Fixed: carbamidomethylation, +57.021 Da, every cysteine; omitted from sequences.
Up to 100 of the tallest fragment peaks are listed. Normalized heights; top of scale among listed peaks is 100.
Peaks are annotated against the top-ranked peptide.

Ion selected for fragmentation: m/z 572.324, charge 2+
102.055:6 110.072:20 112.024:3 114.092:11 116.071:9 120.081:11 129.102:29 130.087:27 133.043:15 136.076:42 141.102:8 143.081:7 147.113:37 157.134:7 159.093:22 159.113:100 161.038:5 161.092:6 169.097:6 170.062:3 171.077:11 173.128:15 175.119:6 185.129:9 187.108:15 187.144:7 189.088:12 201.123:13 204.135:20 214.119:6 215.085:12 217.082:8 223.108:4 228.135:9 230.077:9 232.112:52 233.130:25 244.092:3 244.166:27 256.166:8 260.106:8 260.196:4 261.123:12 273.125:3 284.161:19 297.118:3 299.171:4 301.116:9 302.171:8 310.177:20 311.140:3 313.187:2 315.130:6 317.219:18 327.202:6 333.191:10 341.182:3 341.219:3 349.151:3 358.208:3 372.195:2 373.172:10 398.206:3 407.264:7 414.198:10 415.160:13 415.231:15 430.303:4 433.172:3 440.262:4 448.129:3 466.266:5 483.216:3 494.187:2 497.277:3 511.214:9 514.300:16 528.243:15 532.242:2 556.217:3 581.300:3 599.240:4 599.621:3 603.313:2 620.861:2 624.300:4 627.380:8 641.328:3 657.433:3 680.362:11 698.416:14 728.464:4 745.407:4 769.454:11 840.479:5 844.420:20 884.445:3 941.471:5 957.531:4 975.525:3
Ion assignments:
129.102,y1-H2O
130.087,y1-NH3
147.113,y1
159.113,a2
169.097,b2-H2O
187.108,b2
204.135,y2
299.171,int ANL
301.116,int NDA
317.219,y3
341.219,int NLI
414.198,int DANL
415.160,int NDAN
430.303,y4
657.433,y6
728.464,y7
957.531,y9
Top candidate: SVNDANLIIGK
Assignment confidence: very strong
Calculated monoisotopic mass: 1142.6295 Da; Explained intensity: 29%; From protein: Phosphatase/nucleotidase (TPE_0660, S6A320); Residues: 361-371; Measured neutral mass: 1142.633 Da
Probable second peptide in the scan: STLAAAIVGNPK, 2+, precursor 571.33. Ions: b2 189.088, y2 244.166, b3 302.171, y3 358.208, y4 415.231, y5 514.300, y6 627.380, y7 698.416, y8 769.454

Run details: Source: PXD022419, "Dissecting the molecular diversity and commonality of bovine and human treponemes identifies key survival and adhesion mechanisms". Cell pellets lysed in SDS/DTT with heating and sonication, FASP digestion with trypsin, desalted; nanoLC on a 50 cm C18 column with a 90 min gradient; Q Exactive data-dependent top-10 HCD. Experimental condition: organism: Treponema pedis; material: cell pellet. The digestion used trypsin. Acquired on Q Exactive.